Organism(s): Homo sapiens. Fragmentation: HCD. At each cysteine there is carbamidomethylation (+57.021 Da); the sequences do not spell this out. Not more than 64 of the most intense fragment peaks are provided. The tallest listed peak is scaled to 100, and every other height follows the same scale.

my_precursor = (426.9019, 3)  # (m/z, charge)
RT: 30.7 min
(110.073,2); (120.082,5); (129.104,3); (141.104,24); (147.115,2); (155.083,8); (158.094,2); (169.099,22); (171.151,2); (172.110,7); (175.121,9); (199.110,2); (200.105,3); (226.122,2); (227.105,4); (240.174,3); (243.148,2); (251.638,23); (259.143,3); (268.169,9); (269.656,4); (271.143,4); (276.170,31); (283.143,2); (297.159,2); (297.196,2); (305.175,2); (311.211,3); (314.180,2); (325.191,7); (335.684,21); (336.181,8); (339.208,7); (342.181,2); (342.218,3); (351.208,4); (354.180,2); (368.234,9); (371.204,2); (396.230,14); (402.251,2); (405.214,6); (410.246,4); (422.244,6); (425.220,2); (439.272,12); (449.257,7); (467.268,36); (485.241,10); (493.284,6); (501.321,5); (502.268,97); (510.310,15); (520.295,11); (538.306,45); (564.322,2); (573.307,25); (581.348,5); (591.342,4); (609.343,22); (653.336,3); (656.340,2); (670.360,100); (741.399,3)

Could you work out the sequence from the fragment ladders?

Neutral mass 1277.684 Da (precursor m/z 426.9019, 3+).

Take water plus a proton (19.018) as the start and read the y series from the C-terminus:
y1 175.121: +156.103 = R
y2 276.170: +101.049 = T
y3 405.214: +129.044 = E
y4 502.268: +97.054 = P
y5 573.307: +71.039 = A
y6 670.360: +97.053 = P
y7 741.399: +71.039 = A
Final y -> MH+: 537.29 = a stretch that the mass alone does not identify

b ions, from the N-terminus, starting at a proton (1.007):
b2 155.083: +154.076 = a gap, perhaps G + P
b3 268.169: +113.086 = L/I
b4 325.191: +57.022 = G
b5 396.230: +71.039 = A
b6 467.268: +71.038 = A
b7 538.306: +71.038 = A
b8 609.343: +71.037 = A

Partial sequence: [gap 154.076]LGAAAAPAPETR. I and L are not distinguished.

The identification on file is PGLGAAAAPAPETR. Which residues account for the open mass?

154.076: PG, 154.074 by calculation
Its calculated mass is 1277.673 Da, and the precursor gives 1277.684.

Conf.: confident, 99%
Peak assignments: 141.104 [AP-CO internal]; 155.083 [b2]; 158.094 [y1-NH3]; 169.099 [AP internal]; 175.121 [y1]; 199.110 [PE-CO internal]; 200.105 [GAA internal]; 227.105 [PE internal]; 240.174 [a3]; 251.638 [y4++]; 259.143 [y2-NH3]; 268.169 [b3]; 271.143 [GAAA internal]; 276.170 [y2]; 297.196 [a4]; 325.191 [b4]; 335.684 [y6++]; 368.234 [a5]; 371.204 [y7++]; 396.230 [b5]; 405.214 [y3]; 439.272 [a6]; 449.257 [b6-H2O]; 467.268 [b6]; 485.241 [y4-NH3]; 502.268 [y4]; 510.310 [a7]; 520.295 [b7-H2O]; 538.306 [b7]; 573.307 [y5]; 581.348 [a8]; 609.343 [b8]; 653.336 [y6-NH3]; 670.360 [y6]; 741.399 [y7]